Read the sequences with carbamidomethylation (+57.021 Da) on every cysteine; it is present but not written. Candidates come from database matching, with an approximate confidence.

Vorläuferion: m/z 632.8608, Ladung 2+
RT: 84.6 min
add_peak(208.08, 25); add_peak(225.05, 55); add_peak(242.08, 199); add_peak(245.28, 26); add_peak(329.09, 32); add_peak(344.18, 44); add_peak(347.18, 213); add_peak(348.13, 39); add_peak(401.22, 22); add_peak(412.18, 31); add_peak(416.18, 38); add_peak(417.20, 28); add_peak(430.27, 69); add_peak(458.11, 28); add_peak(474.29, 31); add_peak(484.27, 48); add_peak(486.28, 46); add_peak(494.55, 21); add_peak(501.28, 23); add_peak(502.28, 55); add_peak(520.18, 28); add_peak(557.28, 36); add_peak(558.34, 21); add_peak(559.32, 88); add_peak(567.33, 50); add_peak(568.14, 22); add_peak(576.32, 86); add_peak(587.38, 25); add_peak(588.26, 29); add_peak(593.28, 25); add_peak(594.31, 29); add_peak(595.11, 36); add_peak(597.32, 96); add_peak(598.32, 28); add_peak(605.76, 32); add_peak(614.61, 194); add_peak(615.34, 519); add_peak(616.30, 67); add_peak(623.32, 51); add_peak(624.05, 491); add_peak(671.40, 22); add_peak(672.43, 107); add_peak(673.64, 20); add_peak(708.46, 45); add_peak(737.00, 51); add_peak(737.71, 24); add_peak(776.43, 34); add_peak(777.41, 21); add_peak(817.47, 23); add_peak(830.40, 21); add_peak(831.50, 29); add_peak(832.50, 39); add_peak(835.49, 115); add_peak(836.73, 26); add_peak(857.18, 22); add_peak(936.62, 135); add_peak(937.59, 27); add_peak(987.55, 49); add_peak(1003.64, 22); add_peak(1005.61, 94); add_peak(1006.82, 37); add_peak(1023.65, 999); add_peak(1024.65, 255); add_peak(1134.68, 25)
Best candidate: IQSTYIEGLLK
Chance of being right: 98%
Could also be: n/a
Modified residues: none
Monoisotopic mass: 1263.7075 Da
Precursor mass error: -0.3 ppm
Matched intensity: 53%
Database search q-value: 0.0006
From protein: DNA polymerase I (polA, A0A7V9Z4B5)
Organism: Thermaerobacillus caldiproteolyticus
Measured neutral mass: 1263.707 Da
Residues whose order the peaks leave open: I1-Q2, T4-Y5, E7-L9, L10-K11
Explained peaks:
225.05  b2-NH3
242.08  b2
329.09  b3
559.32  y5
576.32  b5-NH3 or y10^2
593.28  b5
624.05  precursor-H2O^2
672.43  y6
835.49  y7 or b7
936.62  y8
937.59  y8 iso1
987.55  b9-H2O
1005.61  b9
1023.65  y9
1024.65  y9 iso1
1134.68  y10-NH3

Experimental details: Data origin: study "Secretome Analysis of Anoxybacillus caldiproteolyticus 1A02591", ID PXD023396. Sampled organism(s): Thermaerobacillus caldiproteolyticus. Sample conditions: strain: 1A02591; material: culture supernatant (secretome); medium: casein medium (0.3% casein, 0.2% yeast extract, artificial seawater, pH 7.5); time: 12 h growth at 55°C; extract: TCA/acetone precipitated proteins, trypsin digest; genome: JAEILW000000000. The peptides come from proteins digested with trypsin. Peptides were fragmented with CID and the spectra were recorded on LTQ Orbitrap Elite. Fragment masses are of low resolution, good to about 0.5 m/z.